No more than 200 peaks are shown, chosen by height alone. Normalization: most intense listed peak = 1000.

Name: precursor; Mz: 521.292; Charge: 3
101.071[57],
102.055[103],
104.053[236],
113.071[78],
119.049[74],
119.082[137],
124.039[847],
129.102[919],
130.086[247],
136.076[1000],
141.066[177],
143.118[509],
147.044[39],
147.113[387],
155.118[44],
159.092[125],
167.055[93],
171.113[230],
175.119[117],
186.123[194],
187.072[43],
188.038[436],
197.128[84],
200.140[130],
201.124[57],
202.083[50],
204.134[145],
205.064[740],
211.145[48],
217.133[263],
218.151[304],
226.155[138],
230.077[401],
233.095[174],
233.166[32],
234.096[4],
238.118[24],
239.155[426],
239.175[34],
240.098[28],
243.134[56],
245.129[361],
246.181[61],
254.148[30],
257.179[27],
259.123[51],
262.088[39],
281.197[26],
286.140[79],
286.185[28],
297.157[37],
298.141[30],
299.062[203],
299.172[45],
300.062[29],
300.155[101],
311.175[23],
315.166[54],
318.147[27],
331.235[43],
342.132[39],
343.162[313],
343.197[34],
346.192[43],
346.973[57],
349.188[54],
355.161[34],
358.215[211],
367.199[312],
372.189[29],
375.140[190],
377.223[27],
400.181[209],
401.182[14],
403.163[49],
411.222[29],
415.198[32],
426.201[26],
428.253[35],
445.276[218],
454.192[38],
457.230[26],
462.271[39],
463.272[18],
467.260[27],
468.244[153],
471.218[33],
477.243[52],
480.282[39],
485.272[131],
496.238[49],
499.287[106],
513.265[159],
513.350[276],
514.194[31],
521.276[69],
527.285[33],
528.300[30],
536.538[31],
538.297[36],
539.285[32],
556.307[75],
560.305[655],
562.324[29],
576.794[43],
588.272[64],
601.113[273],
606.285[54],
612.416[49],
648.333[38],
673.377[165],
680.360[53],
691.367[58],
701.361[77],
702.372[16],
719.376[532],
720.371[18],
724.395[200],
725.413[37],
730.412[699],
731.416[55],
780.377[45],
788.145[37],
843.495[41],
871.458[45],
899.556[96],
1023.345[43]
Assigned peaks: y1 +K at 147.113 | y2 +A at 218.151 | y3 +I at 331.235 | y4 +N at 445.276 | y5 +D at 560.305 | y7 +GI at 730.412 | y8 +L at 843.495 | b3 +YGK at 349.188 | b4 +L at 462.271 | b6 +EG at 648.333 | b7 +A at 719.376 | y1-H2O at 129.102 | y1-NH3 at 130.086 | y2-H2O at 200.140 | y2-NH3 at 201.124 | y4-NH3 at 428.253 | b7-H2O at 701.361 | GID internal at 286.140 | NIA internal at 299.172 | LEG internal at 300.155 | IDN internal at 343.162 | GIDN internal at 400.181 | imm. E at 102.055 | imm. Y at 136.076 | GIDN internal isotope at 401.182 | b4 isotope at 463.272 | y7 isotope at 731.416
Peptide: YGKLEGALGIDNIAK
Estimated probability: 99%
Modified residues: none | Elemental formula: C70H116N18O22 | Monoisotopic mass: 1560.8512 Da | Bonds covered: 10 of 14 | Precursor neutral mass: 1560.854 Da

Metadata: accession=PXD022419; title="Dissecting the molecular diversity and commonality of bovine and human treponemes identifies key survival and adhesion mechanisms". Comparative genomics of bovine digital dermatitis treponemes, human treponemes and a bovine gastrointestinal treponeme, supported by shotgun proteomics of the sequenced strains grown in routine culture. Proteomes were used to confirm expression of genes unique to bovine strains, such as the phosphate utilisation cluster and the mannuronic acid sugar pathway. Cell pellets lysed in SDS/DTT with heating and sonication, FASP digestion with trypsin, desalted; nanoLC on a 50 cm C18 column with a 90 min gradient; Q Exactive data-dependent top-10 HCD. Experimental condition: organism: Treponema pedis; material: cell pellet. Proteins were subjected to digestion with trypsin. Mass spectrometer used: Q Exactive.